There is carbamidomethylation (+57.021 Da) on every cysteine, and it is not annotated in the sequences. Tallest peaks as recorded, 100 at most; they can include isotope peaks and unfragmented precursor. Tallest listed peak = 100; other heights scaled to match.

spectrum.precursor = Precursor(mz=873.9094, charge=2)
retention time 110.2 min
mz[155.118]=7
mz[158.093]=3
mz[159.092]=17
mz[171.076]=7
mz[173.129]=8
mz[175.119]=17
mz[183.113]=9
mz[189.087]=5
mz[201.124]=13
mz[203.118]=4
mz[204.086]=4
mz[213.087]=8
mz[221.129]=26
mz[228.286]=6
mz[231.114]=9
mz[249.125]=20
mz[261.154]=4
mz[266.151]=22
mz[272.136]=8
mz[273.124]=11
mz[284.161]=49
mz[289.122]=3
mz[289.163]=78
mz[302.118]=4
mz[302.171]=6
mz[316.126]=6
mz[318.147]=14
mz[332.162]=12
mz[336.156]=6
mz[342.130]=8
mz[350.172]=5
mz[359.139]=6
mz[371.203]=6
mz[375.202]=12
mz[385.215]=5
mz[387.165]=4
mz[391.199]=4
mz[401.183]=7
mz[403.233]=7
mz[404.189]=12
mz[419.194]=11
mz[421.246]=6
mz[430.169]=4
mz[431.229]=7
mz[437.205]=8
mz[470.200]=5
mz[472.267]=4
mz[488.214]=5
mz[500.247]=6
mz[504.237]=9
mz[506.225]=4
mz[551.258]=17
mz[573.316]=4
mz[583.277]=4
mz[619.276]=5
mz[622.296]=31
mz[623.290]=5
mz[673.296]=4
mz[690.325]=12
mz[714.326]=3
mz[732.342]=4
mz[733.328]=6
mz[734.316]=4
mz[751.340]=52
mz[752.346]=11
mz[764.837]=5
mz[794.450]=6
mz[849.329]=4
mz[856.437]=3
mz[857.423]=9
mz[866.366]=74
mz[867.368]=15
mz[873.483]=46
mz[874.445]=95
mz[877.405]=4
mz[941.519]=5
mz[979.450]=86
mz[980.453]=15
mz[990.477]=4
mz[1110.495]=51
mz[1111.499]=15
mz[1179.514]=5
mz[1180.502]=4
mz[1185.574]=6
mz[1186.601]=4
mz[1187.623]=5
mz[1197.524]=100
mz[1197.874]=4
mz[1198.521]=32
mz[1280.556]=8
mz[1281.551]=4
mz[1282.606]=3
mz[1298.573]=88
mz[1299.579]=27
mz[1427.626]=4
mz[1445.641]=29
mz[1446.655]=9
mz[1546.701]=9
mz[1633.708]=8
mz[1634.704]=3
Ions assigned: {"175.119": "y1 +R", "289.163": "y2 +N", "404.189": "y3 +D", "551.258": "y4 +F", "622.296": "y5 +A", "751.340": "y6 +E", "866.366": "y7 +D", "979.450": "y8 +L", "1110.495": "y9 +M", "1197.524": "y10 +S", "1298.573": "y11 +T", "1445.641": "y12 +F", "1546.701": "y13 +T", "1633.708": "y14 +S", "201.124": "b2 +LS", "302.171": "b3 +T", "158.093": "y1-NH3", "272.136": "y2-NH3", "387.165": "y3-NH3", "733.328": "y6-H2O", "734.316": "y6-NH3", "1179.514": "y10-H2O", "1180.502": "y10-NH3", "1280.556": "y11-H2O", "1427.626": "y12-H2O", "764.837": "y13-H2O++", "183.113": "b2-H2O", "284.161": "b3-H2O", "431.229": "b4-H2O", "173.129": "a2", "171.076": "internal ST-H2O", "189.087": "internal ST", "221.129": "internal TF-CO", "231.114": "internal TF-H2O", "249.125": "internal TF", "318.147": "internal STF-H2O", "332.162": "internal TFT-H2O", "336.156": "internal STF", "350.172": "internal TFT", "437.205": "internal STFT", "752.346": "y6 isotope", "867.368": "y7 isotope", "980.453": "y8 isotope", "1111.499": "y9 isotope", "1198.521": "y10 isotope", "1281.551": "y11-H2O isotope", "1299.579": "y11 isotope", "1446.655": "y12 isotope", "1634.704": "y14 isotope"}
Call: LSTFTSMLDEAFDNR (confidence 99%)
Precursor mass error: +6.4 ppm; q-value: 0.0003

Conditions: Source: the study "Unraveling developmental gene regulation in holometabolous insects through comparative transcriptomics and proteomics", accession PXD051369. Sample species: Bombyx mori. Recorded for this sample: material: whole animal; time: pupa, day 3 post-pupation; stage: pupa. Digest: trypsin. The measurements used Orbitrap Exploris 480 as the mass spectrometer and HCD for fragmentation.